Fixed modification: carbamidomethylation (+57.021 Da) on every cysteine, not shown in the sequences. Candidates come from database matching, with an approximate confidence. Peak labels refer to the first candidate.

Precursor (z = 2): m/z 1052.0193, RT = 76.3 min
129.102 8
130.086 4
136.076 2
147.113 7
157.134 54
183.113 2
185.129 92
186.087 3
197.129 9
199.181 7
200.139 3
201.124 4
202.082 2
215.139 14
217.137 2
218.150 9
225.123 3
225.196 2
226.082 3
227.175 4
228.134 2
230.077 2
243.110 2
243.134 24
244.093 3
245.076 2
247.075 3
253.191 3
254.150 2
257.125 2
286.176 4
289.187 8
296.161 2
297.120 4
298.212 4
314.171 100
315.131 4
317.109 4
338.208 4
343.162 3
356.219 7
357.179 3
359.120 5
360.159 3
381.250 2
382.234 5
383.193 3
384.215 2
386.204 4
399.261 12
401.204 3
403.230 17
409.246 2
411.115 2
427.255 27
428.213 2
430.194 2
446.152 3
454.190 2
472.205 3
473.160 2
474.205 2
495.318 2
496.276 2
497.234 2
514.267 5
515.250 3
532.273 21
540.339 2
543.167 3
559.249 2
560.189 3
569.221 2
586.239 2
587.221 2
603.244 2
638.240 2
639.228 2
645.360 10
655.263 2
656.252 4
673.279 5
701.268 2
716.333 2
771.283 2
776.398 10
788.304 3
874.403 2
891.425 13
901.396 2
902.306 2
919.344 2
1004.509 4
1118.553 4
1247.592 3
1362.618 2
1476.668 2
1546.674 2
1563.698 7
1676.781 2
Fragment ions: 314.171 [b3] | 185.129 [b2] | 157.134 [a2] | 427.255 [b4] | 243.134 [LE internal] | 532.273 [y5] | 403.230 [y4] | 215.139 [LE-CO internal] | 891.425 [y8] | 399.261 [a4] | 645.360 [y6] | 776.398 [y7] | 218.150 [y2] | 289.187 [y3] | 129.102 [y1-H2O] | 356.219 [LEI internal] | 147.113 [y1] | 1563.698 [y14] | 199.181 [II-CO internal] | 514.267 [y5-H2O] | 359.120 [NDE internal] | 286.176 [a3] | 315.131 [ENA internal] | 1118.553 [y10] | 1004.509 [y9] | 297.120 [ENA-H2O internal] | 130.086 [y1-NH3] | 317.109 [SND internal] | 338.208 [LEI-H2O internal] | 227.175 [II internal] | 201.124 [y2-NH3] | 386.204 [y4-NH3] | 343.162 [NID internal] | 244.093 [EN internal] | 446.152 [SNDE internal] | 360.159 [IDM internal] | 1247.592 [y11] | 247.075 [DM internal] | 200.139 [y2-H2O] | 357.179 [ENI internal] | 226.082 [EN-H2O internal] | 515.250 [y5-NH3] | 186.087 [NA internal] | 225.123 [LE-H2O internal] | 472.205 [DENI internal] | 1362.618 [y12] | 1546.674 [y14-NH3] | 228.134 [NI internal] | 1676.781 [y15] | 1476.668 [y13] | 202.082 [SN internal] | 245.076 [DE internal] | 474.205 [NIDM internal] | 430.194 [ISND internal] | 874.403 [y8-NH3] | 473.160 [NDEN internal] | 409.246 [b4-H2O] | 257.125 [NAA internal] | 296.161 [b3-H2O] | 230.077 [ND internal] | 428.213 [IENA internal] | 540.339 [b5]
Ranking:
- ALEIISNDENIDMIENAAK	99%
Monoisotopic mass: 2102.0201 Da; Explained intensity: 86%; Bonds covered: 17 of 18; Protein match: Histidine ammonia-lyase (hutH, Q73Q56); Position in protein: 489-507; Taxon: Treponema denticola; Measured neutral mass: 2102.024 Da; Order not fixed by the main ion series: A1-L2

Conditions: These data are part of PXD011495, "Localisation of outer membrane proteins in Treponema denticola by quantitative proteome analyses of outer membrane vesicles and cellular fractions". This sample is of Treponema denticola ATCC 35405 origin. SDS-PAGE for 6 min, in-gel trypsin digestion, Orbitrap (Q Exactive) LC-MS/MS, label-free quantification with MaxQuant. Sample details: strain: ATCC 35405. The protein sample was treated with trypsin for digestion. MS/MS on Q Exactive, fragmentation by HCD.